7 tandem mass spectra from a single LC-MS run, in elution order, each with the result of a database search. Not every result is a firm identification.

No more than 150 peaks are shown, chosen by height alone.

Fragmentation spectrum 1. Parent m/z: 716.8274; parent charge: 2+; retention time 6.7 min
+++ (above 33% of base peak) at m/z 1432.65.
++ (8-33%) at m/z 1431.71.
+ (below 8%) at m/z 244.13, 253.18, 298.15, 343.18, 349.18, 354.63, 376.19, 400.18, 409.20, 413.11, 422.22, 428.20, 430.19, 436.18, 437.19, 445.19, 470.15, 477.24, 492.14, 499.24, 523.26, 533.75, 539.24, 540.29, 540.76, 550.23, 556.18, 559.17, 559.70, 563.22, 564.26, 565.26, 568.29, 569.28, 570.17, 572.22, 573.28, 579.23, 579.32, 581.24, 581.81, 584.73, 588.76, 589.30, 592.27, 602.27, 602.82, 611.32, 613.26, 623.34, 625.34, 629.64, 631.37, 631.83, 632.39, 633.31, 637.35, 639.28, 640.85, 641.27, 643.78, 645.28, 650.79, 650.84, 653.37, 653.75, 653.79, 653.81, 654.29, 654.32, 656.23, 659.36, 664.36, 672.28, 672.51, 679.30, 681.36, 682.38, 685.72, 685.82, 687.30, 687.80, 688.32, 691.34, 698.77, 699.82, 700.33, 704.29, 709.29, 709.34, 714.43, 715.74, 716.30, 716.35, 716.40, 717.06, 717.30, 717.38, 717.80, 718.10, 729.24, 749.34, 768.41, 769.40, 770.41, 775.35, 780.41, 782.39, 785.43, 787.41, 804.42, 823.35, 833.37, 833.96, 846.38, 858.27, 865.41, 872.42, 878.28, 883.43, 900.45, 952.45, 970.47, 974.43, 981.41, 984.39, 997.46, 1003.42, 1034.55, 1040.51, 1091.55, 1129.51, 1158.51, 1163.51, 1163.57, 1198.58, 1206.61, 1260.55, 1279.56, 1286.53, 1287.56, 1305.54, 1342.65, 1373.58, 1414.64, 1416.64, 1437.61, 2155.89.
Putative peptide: RPNAELSDNC[Carbamidomethyl]EK (fairly high)
Peak assignments:
b7-NH3++	376.19
y3+	436.18
b9++	499.24
a5+	540.29
y4+	550.23
b5+	568.29
y10-H2O++	581.24
b11++	643.78
a6+	653.37
b6+	681.36
b7+	768.41
b8-H2O+	865.41
b8+	883.43
b9+	997.46
b11+	1286.53
precursor+	1432.65

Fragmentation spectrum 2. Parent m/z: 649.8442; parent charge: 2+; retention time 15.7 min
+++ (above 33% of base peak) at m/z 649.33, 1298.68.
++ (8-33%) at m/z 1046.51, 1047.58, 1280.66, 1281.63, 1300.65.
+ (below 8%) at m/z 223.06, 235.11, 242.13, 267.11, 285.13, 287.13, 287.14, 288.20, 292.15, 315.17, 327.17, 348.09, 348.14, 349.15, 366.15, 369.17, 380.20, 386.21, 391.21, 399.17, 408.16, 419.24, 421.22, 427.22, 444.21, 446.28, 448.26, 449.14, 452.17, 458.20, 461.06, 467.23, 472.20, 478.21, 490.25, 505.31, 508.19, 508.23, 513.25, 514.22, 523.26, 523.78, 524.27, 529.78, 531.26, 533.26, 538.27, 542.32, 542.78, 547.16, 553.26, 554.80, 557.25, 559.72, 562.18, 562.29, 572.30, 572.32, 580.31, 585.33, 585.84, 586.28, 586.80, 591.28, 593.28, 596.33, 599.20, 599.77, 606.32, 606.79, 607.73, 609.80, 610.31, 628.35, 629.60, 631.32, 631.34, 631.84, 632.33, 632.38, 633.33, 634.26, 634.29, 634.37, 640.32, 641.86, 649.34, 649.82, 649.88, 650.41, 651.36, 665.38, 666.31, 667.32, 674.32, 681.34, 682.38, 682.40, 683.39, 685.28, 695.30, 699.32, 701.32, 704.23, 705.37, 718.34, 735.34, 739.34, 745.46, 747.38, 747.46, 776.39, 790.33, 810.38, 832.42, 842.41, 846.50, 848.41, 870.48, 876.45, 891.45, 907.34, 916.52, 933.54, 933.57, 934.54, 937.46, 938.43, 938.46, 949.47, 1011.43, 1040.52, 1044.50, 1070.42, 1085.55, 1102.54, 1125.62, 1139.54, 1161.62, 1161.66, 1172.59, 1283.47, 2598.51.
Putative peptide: HNNSTLSVVATR (fairly high)
Peak assignments:
b3-H2O+	348.14
b3+	366.15
b8++	427.22
y4+	446.28
y11-H2O++	572.30
y6+	632.38
y7+	745.46
y8+	846.50
y9-NH3+	916.52
y9+	933.54
y9+ 13C	934.54
y10+	1047.58
y11+	1161.62
precursor+	1298.68

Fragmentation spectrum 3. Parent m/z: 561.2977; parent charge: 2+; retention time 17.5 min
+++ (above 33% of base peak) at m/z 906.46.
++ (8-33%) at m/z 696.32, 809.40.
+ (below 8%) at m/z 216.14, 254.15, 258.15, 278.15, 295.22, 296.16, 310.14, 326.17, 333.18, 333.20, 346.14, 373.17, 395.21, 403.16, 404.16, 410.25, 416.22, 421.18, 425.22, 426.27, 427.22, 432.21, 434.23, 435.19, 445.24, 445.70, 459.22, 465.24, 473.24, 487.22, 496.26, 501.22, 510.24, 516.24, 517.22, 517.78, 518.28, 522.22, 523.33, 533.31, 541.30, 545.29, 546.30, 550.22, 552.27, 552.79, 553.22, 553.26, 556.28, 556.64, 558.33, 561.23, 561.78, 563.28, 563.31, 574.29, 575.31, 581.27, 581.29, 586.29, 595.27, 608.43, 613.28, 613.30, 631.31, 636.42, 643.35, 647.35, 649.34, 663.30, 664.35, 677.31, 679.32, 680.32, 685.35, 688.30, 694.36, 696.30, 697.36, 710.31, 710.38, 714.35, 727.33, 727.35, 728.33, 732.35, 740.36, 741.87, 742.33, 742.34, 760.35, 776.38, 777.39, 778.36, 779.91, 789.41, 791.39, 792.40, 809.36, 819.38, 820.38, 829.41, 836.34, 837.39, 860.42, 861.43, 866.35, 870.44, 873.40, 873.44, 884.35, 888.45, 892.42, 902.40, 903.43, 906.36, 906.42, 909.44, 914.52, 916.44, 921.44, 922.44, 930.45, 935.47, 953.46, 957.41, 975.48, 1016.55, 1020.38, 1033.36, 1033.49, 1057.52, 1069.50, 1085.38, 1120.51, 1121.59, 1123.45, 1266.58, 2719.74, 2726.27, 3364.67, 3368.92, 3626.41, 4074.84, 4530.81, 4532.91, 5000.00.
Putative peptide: SKPIDFTGEK (high)
Peak assignments:
b2+	216.14
y2-H2O+	258.15
b3-NH3+	296.16
int. PID	326.17
y3+	333.18
b7++	395.21
y4-H2O+	416.22
b4+	426.27
y4+	434.23
int. FTGE	435.19
int. PIDF	473.24
y9++	517.78
y9++ 13C	518.28
b5+	541.30
precursor-NH3++	552.79
y5-H2O+	563.28
int. PIDFT	574.29
y5+	581.29
int. PIDFTG	631.31
y6+	696.32
b7+	789.41
y7-H2O+	791.39
y7+	809.40
b8-NH3+	829.41
y8-H2O+	888.45
y8+	906.46
b9+	975.48
y9-H2O+	1016.55
precursor+	1121.59

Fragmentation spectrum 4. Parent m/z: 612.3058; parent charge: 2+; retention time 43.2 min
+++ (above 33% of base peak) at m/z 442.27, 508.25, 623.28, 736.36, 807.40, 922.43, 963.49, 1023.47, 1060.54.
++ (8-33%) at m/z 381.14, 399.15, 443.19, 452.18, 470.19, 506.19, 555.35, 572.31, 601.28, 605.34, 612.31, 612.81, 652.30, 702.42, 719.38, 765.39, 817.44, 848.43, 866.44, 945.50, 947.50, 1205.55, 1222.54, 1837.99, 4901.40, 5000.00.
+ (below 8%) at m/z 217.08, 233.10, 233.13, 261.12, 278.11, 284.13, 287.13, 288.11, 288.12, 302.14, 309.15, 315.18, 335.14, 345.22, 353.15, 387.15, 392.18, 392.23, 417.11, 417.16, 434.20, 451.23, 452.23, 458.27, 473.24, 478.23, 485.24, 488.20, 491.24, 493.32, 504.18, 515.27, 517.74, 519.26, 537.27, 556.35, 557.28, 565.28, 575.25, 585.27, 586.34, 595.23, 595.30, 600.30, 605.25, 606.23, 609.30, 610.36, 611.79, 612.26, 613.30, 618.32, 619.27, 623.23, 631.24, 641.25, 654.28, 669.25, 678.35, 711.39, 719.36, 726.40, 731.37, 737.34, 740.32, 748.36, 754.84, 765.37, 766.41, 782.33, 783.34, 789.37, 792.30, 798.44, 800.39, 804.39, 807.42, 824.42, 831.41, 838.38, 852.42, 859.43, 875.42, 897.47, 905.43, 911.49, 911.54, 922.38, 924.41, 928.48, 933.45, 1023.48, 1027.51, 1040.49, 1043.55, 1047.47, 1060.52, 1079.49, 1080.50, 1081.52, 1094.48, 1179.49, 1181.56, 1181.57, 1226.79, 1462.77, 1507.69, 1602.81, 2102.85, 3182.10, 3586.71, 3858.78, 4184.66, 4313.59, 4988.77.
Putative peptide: YDQDFLPPTK (fairly high)
Peak assignments:
y3+	345.22
y4+	442.27
b4-H2O+	504.18
y5+	555.35
y5+ 13C	556.35
a5+	641.25
b5+	669.25
y6+	702.42
b6+	782.33
b6+ 13C	783.34
y7+	817.44
y8-NH3+	928.48
y8+	945.50
y9+	1060.52

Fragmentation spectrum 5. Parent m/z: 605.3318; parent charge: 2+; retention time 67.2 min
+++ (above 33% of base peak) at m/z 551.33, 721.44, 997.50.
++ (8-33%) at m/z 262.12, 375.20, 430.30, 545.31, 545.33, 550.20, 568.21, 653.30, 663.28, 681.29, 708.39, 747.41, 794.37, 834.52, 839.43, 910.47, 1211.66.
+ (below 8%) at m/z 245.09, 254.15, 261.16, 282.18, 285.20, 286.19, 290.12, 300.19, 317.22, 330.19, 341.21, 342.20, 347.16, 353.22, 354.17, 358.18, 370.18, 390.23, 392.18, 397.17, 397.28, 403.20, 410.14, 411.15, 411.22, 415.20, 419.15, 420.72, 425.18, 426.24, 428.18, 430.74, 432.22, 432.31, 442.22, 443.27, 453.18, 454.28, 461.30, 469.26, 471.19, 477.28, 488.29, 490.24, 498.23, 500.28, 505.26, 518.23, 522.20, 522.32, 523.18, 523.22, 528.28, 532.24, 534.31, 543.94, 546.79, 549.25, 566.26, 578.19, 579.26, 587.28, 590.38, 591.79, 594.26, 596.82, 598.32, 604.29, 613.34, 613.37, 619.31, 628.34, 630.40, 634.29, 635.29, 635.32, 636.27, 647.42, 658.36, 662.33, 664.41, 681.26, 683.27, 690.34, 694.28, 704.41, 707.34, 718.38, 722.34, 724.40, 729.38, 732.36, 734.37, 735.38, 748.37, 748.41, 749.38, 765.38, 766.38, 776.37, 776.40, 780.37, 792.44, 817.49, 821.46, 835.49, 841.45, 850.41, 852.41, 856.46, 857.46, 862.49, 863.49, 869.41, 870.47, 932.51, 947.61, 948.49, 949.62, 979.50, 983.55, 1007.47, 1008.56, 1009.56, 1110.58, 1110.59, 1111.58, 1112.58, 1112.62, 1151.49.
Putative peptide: VISAMYDLLGK (high)
Peak assignments:
b3-H2O+	282.18
int. SAM	290.12
b3+	300.19
y3+	317.22
int. DLL	342.20
b4-H2O+	353.22
int. YDL	392.18
int. ISAM	403.20
int. MYD	410.14
y4+	430.30
int. SAMY	453.18
int. MYDL	523.22
y5+	545.33
y10-H2O++	546.79
precursor-NH3++	596.82
y6+	708.39
b7+	780.37
y7+	839.43
y8+	910.47
y9-H2O+	979.50
y9+	997.50
y10+	1110.59
y10+ 13C	1111.58
y10+ 13C2	1112.58

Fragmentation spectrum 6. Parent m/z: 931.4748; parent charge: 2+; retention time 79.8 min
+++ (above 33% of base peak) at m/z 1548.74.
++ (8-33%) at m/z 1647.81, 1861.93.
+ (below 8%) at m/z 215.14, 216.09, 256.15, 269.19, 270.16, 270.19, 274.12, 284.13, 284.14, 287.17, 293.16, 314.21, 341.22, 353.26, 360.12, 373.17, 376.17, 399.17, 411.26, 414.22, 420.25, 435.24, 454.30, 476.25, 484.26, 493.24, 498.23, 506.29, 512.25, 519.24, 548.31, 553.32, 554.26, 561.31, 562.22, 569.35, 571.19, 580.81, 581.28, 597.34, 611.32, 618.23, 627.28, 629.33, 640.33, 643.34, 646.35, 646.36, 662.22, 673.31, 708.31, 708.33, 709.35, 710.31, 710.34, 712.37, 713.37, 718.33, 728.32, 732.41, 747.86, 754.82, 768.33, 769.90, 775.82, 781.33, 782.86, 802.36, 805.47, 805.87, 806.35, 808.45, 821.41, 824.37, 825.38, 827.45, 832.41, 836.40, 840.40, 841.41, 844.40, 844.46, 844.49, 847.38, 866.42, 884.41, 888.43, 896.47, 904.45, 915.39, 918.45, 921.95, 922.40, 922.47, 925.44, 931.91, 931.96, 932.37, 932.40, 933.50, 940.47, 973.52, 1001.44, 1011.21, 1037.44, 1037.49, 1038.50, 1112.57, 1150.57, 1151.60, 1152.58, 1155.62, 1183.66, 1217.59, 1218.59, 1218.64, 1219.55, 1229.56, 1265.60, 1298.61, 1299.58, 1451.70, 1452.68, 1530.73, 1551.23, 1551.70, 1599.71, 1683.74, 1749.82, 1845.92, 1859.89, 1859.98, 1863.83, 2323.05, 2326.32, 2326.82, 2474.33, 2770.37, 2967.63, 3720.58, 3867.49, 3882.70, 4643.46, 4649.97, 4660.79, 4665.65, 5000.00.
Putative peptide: TILPWDVDTIC[Carbamidomethyl]QSVSK (fairly high)
Peak assignments:
b2+	215.14
y4+	420.25
y5+	548.31
y6+	708.33
y12-H2O++	710.34
y7+	821.41
y8-H2O+	904.45
y8+	922.47
b8+	940.47
y9+	1037.49
y9+ 13C	1038.50
y14+	1647.81
precursor+	1861.93

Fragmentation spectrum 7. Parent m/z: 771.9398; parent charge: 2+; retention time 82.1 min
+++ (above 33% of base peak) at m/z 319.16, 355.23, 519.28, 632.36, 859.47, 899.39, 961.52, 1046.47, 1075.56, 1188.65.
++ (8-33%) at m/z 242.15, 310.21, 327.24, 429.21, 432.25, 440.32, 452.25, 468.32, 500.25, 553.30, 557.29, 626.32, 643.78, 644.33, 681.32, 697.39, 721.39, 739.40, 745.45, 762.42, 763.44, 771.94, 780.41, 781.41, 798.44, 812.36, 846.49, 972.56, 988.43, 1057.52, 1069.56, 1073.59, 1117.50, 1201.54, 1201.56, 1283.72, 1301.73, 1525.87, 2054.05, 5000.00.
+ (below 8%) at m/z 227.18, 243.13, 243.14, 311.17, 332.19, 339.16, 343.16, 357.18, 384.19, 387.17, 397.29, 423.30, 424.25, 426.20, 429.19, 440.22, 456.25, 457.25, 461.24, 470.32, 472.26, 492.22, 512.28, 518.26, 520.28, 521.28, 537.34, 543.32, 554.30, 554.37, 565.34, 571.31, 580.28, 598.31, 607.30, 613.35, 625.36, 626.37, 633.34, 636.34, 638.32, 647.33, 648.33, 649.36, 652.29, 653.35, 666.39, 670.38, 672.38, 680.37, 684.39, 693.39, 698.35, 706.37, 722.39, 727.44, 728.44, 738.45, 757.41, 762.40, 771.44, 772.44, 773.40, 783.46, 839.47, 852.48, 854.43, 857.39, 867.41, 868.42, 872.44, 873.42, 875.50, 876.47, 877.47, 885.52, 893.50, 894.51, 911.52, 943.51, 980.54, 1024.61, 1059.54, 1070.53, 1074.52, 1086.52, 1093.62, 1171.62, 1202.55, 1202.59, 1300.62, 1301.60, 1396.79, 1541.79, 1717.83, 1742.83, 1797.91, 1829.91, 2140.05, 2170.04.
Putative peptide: QLIINDISIISWK (low)
Peak assignments:
b2+	242.15
a3+	327.24
int. IND	343.16
b3+	355.23
a4+	440.32
b4+	468.32
y8-H2O++	472.26
b5-NH3+	565.34
b6-NH3+	680.37
b6+	697.39
precursor-NH3++	763.44
y7+	846.49
y8-H2O+	943.51
y8+	961.52
y9+	1075.56
y10-NH3+	1171.62
y10+	1188.65
y11-H2O+	1283.72
y11+	1301.73
b12+	1396.79

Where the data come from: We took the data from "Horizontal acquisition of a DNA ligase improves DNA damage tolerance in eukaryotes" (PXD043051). The sample material stems from Adineta vaga. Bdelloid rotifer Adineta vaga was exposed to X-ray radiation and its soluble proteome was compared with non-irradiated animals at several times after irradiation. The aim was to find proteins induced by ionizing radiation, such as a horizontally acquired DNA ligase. The sample: material: whole animal soluble protein extract. Peptides were generated by digestion with trypsin. Spectra were acquired on timsTOF Pro.